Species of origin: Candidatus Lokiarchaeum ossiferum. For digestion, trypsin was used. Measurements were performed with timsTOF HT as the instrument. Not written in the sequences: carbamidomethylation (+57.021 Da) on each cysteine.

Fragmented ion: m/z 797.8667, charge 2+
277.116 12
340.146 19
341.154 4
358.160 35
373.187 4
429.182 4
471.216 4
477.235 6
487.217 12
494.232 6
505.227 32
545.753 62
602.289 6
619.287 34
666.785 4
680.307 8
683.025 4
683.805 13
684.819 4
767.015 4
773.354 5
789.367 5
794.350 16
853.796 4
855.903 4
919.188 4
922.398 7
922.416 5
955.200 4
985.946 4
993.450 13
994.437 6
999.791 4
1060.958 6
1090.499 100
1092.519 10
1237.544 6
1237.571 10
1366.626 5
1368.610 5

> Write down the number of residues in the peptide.
A total of 13 residues.

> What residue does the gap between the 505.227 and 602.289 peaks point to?
The gap comes to 97.062. The residue that fits is proline (P), residue mass 97.053.

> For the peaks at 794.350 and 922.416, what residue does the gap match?
The distance between the peaks is 128.066, which fits the residue mass of glutamine (Q), 128.059.

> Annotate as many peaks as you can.
- 494.232: y4+
- 680.307: y5+
- 794.350: y6+
- 922.416: y7+
- 993.450: y8+
- 1090.499: y9+
- 545.753: y9++
- 1237.571: y10+
- 619.287: y10++
- 1366.626: y11+
- 683.805: y11++
- 358.160: b3+
- 505.227: b4+
- 602.289: b5+
- 340.146: b3-H2O+
- 487.217: b4-H2O+
- 477.235: a4+
- 277.116: EF internal

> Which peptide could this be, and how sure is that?
EVEFPAQNWESMK
Estimated probability: 99%

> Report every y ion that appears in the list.
y4, y5, y6, y7, y8, y9, y10 and y11.